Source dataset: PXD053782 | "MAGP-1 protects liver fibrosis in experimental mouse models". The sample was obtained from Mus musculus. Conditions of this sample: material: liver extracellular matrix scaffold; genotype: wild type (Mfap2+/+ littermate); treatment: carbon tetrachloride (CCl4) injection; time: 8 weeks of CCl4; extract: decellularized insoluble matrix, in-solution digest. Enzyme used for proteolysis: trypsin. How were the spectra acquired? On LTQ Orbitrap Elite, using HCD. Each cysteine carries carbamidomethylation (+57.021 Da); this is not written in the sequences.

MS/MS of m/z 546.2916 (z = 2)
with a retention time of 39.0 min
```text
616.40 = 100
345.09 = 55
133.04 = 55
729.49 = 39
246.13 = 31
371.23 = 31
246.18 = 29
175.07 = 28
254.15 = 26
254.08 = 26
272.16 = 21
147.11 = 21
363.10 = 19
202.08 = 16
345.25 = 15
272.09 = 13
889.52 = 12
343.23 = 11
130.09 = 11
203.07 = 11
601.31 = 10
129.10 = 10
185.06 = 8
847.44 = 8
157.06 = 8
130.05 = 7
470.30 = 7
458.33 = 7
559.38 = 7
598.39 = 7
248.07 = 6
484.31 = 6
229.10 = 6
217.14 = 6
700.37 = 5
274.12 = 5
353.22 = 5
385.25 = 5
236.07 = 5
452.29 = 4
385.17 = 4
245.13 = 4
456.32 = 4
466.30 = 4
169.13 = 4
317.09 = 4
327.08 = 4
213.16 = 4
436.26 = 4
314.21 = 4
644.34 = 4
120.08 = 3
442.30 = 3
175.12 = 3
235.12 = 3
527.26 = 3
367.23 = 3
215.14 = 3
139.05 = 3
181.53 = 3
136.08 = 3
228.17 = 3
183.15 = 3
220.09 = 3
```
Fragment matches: 147.11 y1 +K; 246.18 y2 +V; 345.25 y3 +V; 458.33 y4 +L; 559.38 y5 +T; 616.40 y6 +G; 729.49 y7 +I; 889.52 y8 +C; 203.07 b2 +DS; 363.10 b3 +C; 129.10 y1-H2O; 130.09 y1-NH3; 228.17 y2-H2O; 598.39 y6-H2O; 436.26 y8-H2O++; 185.06 b2-H2O; 345.09 b3-H2O; 175.07 a2; 213.16 internal-LV; 215.14 internal-TL; 246.13 internal-CI-CO; 248.07 internal-SC; 254.15 internal-IGT-H2O; 272.16 internal-IGT; 274.12 internal-CI; 314.21 internal-TLV; 371.23 internal-GTLV; 385.25 internal-IGTL; 133.04 immonium C(cam)
Best hit: DSCIGTLVVK, probability 0.99
Mods: only the fixed ones
Molecular formula: C46H82N12O16S
Theoretical neutral mass: 1090.5692 Da
Precursor mass error: -0.5 ppm
Bond coverage: 8 of 9
Protein: Complement C3 (C3, P01027)
Protein's organism: Mus musculus
Order not fixed by the main ion series: D1-S2